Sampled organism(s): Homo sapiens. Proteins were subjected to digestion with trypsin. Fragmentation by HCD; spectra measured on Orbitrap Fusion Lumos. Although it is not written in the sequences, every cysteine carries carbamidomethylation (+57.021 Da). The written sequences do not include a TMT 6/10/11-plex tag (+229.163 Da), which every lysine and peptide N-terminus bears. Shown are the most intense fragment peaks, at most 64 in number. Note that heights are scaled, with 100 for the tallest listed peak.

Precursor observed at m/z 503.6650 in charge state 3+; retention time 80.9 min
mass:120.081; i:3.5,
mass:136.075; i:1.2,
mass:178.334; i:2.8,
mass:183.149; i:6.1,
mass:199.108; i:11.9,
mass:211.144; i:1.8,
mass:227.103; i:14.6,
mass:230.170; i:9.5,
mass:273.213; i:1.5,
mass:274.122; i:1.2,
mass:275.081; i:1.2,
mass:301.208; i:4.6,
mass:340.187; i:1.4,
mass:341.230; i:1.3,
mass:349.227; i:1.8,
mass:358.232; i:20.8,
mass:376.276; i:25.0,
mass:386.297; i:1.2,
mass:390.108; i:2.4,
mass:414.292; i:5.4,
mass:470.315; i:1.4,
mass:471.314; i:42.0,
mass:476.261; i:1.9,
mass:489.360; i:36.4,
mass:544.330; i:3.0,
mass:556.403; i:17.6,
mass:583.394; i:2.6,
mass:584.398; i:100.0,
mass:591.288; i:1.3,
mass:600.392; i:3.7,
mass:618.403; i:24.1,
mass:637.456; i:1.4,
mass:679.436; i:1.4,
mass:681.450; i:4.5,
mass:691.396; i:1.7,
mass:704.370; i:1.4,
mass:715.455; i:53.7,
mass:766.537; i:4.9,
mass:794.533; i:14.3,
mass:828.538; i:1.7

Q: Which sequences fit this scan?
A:
1. ALGIPLPEIK, probability 99%

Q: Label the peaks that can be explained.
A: 584.398 = b4 | 715.455 = y4 | 471.314 = b3 | 489.360 = y2 | 376.276 = y1 | 618.403 = y3 | 358.232 = y4++ | 556.403 = a4 | 227.103 = int PE | 794.533 = b6 | 199.108 = int PE-CO | 230.170 = cleaved tag | 183.149 = int IP-CO | 414.292 = b2 | 766.537 = a6 | 301.208 = b1 | 681.450 = b5 | 600.392 = y3-H2O | 211.144 = int IP | 349.227 = y4-H2O++ | 828.538 = y5 | 273.213 = a1 | 340.187 = int LPE | 386.297 = a2

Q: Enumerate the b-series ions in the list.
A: b1, b2, b3, b4, b5 and b6.

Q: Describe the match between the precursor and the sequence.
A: theoretical_mz=503.6654; error=-0.8 ppm.